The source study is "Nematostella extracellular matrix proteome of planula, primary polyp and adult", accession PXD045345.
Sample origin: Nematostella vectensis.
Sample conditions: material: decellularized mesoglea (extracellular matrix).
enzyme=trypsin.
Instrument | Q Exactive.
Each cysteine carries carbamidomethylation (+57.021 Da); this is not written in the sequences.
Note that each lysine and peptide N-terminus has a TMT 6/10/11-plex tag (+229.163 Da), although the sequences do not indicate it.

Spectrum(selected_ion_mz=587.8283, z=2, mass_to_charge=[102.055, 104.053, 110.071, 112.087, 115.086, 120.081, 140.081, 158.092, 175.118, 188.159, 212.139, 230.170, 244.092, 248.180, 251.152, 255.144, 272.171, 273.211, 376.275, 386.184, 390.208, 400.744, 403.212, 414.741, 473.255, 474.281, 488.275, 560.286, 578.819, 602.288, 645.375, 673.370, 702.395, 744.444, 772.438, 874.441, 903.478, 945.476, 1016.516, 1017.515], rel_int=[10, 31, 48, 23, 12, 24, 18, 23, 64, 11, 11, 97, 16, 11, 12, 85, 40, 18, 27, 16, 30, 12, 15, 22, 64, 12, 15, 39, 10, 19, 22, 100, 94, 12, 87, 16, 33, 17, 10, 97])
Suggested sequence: AGDSIVMPR
Confidence: 0.99
Mods: only the fixed ones
Calculated monoisotopic mass: 1173.6379 Da
Precursor mass error: +3.5 ppm
Matched intensity: 67%
Protein match: Uncharacterized protein (NEMVEDRAFT_v1g215658, A7SQ26)
Residues: 108-116
Taxon: Nematostella vectensis
Precursor neutral mass: 1173.642 Da
Peptide ends: one end was not made by the enzyme
Fragment ions: 175.12 y1+ | 272.17 y2+ | 403.21 y3+ | 702.40 y6+ | 874.44 y8+ | 473.26 b3+ | 560.29 b4+ | 673.37 b5+ | 772.44 b6+ | 903.48 b7+ | 158.09 y1-NH3+ | 255.14 y2-NH3+ | 386.18 y3-NH3+ | 273.21 a1+ | 645.38 a5+ | 744.44 a6+ | 578.82 precursor-H2O++ | 104.05 Imm-M | 112.09 Imm-R-NH3 | 230.17 intact tag